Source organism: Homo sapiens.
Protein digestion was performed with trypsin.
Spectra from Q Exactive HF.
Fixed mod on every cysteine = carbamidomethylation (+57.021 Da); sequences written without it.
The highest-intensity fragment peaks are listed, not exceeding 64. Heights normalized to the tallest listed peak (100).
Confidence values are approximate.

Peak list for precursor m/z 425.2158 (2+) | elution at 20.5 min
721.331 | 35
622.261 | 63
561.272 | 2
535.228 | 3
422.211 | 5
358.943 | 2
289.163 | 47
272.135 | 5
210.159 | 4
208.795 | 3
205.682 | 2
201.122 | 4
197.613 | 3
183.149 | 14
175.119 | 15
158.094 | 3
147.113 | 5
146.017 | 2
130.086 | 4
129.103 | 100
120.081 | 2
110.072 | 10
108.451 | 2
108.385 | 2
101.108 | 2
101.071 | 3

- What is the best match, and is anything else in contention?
  KVSMDNR [0.99]

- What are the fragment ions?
  101.108 a1, 158.094 y1-NH3, 175.119 y1, 210.159 b2-H2O, 272.135 y2-NH3, 289.163 y2, 535.228 y4, 561.272 b5, 622.261 y5, 721.331 y6

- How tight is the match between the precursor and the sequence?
  Theoretical m/z = 425.2160, thus error = -0.5 ppm.